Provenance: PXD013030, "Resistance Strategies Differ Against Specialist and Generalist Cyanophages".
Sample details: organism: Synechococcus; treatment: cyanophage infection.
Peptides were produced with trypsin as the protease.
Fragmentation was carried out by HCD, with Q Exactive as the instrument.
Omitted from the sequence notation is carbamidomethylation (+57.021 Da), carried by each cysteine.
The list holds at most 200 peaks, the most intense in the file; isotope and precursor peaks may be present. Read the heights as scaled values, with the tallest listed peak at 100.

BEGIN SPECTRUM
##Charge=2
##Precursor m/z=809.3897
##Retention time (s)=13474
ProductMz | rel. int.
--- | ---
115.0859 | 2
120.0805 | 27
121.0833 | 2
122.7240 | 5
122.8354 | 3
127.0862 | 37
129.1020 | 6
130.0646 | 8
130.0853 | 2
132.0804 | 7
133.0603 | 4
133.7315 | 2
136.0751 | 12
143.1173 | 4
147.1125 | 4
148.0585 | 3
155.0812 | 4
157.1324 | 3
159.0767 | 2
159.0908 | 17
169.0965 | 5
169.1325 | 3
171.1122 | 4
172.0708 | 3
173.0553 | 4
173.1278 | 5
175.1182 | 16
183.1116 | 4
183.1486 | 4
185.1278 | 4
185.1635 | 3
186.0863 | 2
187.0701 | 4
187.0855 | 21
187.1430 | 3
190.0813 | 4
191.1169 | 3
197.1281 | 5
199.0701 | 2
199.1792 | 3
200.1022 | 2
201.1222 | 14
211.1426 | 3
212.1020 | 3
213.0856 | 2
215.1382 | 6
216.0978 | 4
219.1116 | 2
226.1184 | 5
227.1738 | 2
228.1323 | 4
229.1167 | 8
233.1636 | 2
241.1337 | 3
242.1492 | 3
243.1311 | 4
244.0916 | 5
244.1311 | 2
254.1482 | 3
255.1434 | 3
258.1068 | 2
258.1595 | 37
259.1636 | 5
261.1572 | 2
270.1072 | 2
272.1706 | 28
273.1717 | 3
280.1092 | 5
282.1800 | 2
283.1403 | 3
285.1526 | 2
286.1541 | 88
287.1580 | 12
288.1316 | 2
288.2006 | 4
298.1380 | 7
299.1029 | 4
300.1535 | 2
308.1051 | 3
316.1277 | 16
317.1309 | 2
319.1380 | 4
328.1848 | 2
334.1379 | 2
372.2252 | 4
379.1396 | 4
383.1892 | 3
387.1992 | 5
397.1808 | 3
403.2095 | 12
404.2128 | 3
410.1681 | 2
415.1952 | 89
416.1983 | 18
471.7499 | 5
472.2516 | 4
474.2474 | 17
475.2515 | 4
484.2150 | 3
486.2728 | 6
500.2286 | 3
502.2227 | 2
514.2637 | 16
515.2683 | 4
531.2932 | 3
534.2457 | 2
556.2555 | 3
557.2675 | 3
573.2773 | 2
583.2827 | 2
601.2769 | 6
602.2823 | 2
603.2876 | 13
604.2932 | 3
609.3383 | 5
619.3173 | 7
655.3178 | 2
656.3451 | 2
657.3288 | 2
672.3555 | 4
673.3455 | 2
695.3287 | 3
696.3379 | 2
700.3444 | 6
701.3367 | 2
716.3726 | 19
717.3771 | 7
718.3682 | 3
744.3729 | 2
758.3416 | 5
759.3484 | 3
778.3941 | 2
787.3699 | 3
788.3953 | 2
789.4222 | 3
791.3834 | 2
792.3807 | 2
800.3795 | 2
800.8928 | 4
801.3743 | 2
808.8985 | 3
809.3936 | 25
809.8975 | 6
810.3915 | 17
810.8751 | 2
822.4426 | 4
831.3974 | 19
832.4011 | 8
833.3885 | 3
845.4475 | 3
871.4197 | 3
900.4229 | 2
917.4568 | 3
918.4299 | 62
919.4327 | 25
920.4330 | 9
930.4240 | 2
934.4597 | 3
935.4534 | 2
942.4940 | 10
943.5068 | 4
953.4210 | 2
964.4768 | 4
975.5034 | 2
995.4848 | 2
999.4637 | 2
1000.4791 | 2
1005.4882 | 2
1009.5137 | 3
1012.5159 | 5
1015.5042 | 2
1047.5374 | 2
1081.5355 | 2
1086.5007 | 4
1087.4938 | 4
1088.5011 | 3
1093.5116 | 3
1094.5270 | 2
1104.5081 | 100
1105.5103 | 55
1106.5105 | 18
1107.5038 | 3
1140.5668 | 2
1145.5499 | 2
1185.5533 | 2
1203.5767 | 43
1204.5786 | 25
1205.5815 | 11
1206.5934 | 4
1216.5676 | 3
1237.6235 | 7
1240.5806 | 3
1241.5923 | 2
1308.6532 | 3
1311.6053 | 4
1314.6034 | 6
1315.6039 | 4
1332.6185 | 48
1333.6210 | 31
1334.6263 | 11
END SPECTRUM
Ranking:
1. VWEVWSDLEAMPR | 0.99
Mods: none
Share of listed intensity explained: 62%
Bond coverage: 11 of 12
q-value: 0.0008
Observed mass: 1616.765 Da
Order taken from the database: V1-W2
Identified fragments: 1104.5081: y9, 415.1952: b3, 286.1541: b2, 918.4299: y8, 1105.5103: y9 isotope, 1332.6185: y11, 1203.5767: y10, 258.1595: a2, 1333.6210: y11 isotope, 272.1706: y2, 1204.5786: y10 isotope, 919.4327: y8 isotope, 831.3974: y7, 716.3726: y6, 1106.5105: y9 2nd isotope, 416.1983: b3 isotope, 474.2474: y4, 159.0908: imm. W, 514.2637: b4, 175.1182: y1, 316.1277: int. WE, 201.1222: int. EV-CO, 603.2876: y5, 403.2095: y3, 287.1580: b2 isotope, 1334.6263: y11 2nd isotope, 1205.5815: y10 2nd isotope, 920.4330: y8 2nd isotope, 832.4011: y7 isotope, 229.1167: int. EV, 717.3771: y6 isotope, 215.1382: int. LE-CO, 1314.6034: y11-H2O, 700.3444: b5, 601.2769: int. WEVW, 387.1992: a3, 259.1636: a2 isotope, 243.1311: int. LE, 1315.6039: y11-H2O isotope, 515.2683: b4 isotope, 1086.5007: y9-H2O, 475.2515: y4 isotope, 1206.5934: y10 3rd isotope, 273.1717: y2 isotope, 787.3699: b6, 604.2932: y5 isotope, 404.2128: y3 isotope, 255.1434: y2-NH3, 397.1808: b3-H2O, 900.4229: y8-H2O, 288.1316: int. WE-CO, 800.3795: precursor-H2O^2, 602.2823: int. WEVW isotope, 317.1309: int. WE isotope